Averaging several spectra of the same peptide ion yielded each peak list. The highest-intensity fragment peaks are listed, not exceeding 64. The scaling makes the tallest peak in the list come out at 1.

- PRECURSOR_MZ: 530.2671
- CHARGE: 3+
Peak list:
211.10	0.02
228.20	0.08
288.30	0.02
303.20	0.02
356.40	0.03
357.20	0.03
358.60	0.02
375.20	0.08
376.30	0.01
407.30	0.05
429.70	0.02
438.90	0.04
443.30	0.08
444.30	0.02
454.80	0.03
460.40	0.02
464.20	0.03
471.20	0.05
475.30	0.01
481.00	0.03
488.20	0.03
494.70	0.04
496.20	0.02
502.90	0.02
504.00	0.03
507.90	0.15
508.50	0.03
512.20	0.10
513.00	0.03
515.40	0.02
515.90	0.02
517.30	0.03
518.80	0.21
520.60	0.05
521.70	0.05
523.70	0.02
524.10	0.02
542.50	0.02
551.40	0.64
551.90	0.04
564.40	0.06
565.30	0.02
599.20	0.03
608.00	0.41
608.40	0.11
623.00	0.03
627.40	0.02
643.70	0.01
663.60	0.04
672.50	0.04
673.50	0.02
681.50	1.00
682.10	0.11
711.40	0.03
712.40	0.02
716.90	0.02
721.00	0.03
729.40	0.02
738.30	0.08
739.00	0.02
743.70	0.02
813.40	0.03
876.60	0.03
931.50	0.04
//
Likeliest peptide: LNFLSSNPHFEQR
Certainty: 0.99
PTMs: none | Monoisotopic mass: 1587.7794 Da | Matched intensity: 57% | Bond coverage: 7 of 12 | Residues whose order the peaks leave open: L1-N2, P8-E11, Q12-R13
What each peak is: y11^2 at 681.50, y9^2 at 551.40, y10^2 at 608.00, y8^2 at 507.90, b3 at 375.20, b2 at 228.20, y6^2 at 407.30, b4 at 488.20, y6 at 813.40, y7^2 at 464.20, y2 at 303.20, b2-NH3 at 211.10, b3 iso1 at 376.30

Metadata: The sample comes from Schizosaccharomyces pombe. Fragmentation mode: CID. Fragment tolerance: 0.5 m/z.